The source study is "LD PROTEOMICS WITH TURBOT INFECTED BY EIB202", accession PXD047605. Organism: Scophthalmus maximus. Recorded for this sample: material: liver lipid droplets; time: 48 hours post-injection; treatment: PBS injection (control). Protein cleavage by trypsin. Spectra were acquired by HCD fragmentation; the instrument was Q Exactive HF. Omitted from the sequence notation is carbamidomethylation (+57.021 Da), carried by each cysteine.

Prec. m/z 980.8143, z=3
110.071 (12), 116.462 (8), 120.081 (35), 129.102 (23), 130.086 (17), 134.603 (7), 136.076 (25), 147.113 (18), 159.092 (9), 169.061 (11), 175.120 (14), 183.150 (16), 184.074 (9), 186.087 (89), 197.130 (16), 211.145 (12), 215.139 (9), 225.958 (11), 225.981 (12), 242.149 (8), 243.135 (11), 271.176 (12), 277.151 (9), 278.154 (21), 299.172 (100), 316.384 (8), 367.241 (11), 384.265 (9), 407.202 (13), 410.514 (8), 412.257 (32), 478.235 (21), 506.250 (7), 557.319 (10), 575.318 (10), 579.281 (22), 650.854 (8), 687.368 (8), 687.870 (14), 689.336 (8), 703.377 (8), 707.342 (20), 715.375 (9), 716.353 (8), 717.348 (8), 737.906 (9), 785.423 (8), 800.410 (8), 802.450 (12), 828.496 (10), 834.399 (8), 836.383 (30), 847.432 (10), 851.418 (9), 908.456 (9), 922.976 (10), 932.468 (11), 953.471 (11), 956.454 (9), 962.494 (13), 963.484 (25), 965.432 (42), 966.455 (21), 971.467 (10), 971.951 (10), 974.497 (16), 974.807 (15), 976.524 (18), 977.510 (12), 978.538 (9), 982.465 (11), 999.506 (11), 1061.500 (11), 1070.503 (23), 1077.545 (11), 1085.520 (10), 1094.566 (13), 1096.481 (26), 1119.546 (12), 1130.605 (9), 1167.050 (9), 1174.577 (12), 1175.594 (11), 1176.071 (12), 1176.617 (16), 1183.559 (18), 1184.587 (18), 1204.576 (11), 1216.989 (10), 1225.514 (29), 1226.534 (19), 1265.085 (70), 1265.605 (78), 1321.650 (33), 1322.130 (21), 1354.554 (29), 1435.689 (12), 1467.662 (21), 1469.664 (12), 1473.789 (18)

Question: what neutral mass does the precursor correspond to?
Mass (neutral) 2939.421 Da, computed as (m/z − 1.00728) × 3.

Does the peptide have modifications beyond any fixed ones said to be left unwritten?
No, there is none to report.

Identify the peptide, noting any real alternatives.
1. ANLIYQVDTLKDVIEEMEEQTAEMK [0.99]

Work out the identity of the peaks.
129.102 → y1-18
130.086 → y1-17
136.076 → Imm-Y
147.113 → y1
169.061 → b2-17
186.087 → b2
197.130 → int TL-18
215.139 → int TL
243.135 → int IE
271.176 → a3
278.154 → y2
299.172 → b3
384.265 → a4
407.202 → y3
412.257 → b4
478.235 → y4
557.319 → b5-18
575.318 → b5
579.281 → y5
687.870 → b12(2+)
689.336 → y6-18
703.377 → b6
707.342 → y6
785.423 → b7-17
802.450 → b7
836.383 → y7
922.976 → b16(2+)
965.432 → y8
974.807 → precursor-18(3+)
1061.500 → y18-17(2+)
1096.481 → y9
1119.546 → y19(2+)
1174.577 → y20-18(2+)
1183.559 → y20(2+)
1225.514 → y10
1265.085 → y21(2+)
1321.650 → y22(2+)
1354.554 → y11
1467.662 → y12
1473.789 → b13

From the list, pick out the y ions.
y1, y2, y3, y4, y5, y6, y7, y8, y9, y10, y11, y12, y19, y20, y21 and y22.